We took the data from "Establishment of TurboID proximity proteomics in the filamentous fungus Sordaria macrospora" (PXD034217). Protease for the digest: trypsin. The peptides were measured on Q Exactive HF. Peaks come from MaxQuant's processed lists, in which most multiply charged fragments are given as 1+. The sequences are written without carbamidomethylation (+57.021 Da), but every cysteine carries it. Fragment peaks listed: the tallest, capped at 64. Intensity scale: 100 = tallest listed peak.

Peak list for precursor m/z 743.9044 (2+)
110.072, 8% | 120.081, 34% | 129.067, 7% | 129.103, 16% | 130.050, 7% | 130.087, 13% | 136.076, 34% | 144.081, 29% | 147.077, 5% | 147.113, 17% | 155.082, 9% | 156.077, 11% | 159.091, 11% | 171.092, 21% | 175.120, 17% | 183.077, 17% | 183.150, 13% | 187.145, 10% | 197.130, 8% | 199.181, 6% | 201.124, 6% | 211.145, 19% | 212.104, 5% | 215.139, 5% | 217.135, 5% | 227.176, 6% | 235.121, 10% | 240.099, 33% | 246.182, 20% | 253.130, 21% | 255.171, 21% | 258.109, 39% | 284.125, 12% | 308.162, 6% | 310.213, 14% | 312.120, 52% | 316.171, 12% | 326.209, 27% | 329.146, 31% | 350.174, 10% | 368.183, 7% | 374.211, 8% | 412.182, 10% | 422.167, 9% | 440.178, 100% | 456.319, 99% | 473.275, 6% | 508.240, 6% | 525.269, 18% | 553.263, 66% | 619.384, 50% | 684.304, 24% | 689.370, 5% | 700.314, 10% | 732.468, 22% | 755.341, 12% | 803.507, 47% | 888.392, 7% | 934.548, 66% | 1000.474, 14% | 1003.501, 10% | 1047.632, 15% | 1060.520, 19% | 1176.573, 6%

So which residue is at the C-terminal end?
The residue is lysine (K).

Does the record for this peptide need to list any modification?
Yes: cyclisation to pyroglutamate on the N-terminus.

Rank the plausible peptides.
1. (pyro)-QAEQIMAIYPIVK	very strong

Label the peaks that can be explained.
y1 (147.11); y2 (246.18); y4 (456.32); y5 (619.38); y6 (732.47); y7 (803.51); y8 (934.55); y9 (1047.63); b2 (183.08); b3 (312.12); b4 (440.18); b5 (553.26); b6 (684.30); b7 (755.34); y1-H2O (129.10); y1-NH3 (130.09); b4-H2O (422.17); a2 (155.08); a3 (284.13); a4 (412.18); a5 (525.27); int(PI-CO) (183.15); int(PI) (211.15); int(EQ-H2O) (240.10); int(EQ) (258.11); int(PIV) (310.21); int(IMA) (316.17); int(AEQ) (329.15); int(IYP) (374.21); int(YPIV) (473.28); imm(Y) (136.08)